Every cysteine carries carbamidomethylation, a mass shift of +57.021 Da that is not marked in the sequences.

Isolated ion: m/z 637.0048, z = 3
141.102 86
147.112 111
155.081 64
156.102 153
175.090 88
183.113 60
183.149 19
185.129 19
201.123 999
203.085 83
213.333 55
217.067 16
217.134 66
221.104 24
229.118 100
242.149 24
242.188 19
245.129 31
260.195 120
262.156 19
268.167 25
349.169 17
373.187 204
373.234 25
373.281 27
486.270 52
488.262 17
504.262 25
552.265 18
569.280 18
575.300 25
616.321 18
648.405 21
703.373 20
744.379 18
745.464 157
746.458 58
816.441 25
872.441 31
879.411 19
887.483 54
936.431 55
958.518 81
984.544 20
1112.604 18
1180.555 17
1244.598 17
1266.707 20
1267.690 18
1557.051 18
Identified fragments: 147.112 is y1+ +K | 260.195 is y2+ +L | 373.281 is y3+ +I | 648.405 is y5+ +FQ | 745.464 is y6+ +P | 373.234 is y6++ | 1266.707 is y10+ | 229.118 is b2+ +DI | 242.188 is y2-H2O+ | 984.544 is y8-NH3+ | 1112.604 is y9-NH3+ | 201.123 is a2+ | 155.081 is int. GP | 217.134 is int. PF-CO | 242.149 is int. QI | 245.129 is int. PF | 268.167 is int. IGP | 373.187 is int. QPF | 486.270 is int. PFQI
ID: DIGPLM[Oxidation]HQQQPFQILK
Confidence: 90%
Modified residues: oxidation on M6
Precursor error: -0.1 ppm
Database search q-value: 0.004
Precursor neutral mass: 1907.993 Da

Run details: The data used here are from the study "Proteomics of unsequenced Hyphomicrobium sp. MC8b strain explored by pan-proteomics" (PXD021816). Origin (species): Hyphomicrobium sp. MC8b. The sample: strain: MC8b; material: cells; medium: mineral minimal medium; time: exponential phase; genome: PRJEB40967. Peptides were generated by digestion with trypsin. Measured on Q Exactive HF.